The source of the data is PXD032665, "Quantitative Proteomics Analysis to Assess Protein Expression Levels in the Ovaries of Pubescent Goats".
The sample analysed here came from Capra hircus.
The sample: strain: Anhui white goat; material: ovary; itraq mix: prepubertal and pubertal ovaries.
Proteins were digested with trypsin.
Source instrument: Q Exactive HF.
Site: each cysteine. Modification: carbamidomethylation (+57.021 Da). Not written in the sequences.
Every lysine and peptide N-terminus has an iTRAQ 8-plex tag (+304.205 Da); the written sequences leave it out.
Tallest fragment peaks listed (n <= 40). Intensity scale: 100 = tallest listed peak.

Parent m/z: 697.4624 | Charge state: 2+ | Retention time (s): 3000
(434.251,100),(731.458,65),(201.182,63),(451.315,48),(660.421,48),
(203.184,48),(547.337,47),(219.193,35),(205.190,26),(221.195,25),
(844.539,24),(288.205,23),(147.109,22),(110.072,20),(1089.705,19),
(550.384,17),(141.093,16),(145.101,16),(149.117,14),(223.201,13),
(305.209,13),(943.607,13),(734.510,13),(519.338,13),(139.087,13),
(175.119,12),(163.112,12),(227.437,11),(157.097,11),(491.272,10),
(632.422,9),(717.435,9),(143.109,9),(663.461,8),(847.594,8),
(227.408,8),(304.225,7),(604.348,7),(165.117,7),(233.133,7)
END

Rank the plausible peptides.
ELLALVK
Reliability: very likely

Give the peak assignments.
{"451.315": "y1", "550.384": "y2", "663.461": "y3", "734.510": "y4", "847.594": "y5", "434.251": "b1", "547.337": "b2", "660.421": "b3", "731.458": "b4", "844.539": "b5", "943.607": "b6", "519.338": "a2", "632.422": "a3", "305.209": "intact tag"}

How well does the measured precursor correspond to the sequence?
The deviation from the calculated m/z of 697.4656 is -4.5 ppm.

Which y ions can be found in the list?
y1, y2, y3, y4 and y5.

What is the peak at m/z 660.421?
Peak m/z 660.421 -> b3: the first 3 residues (ELL), charge 1+.

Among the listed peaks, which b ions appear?
b1, b2, b3, b4, b5 and b6.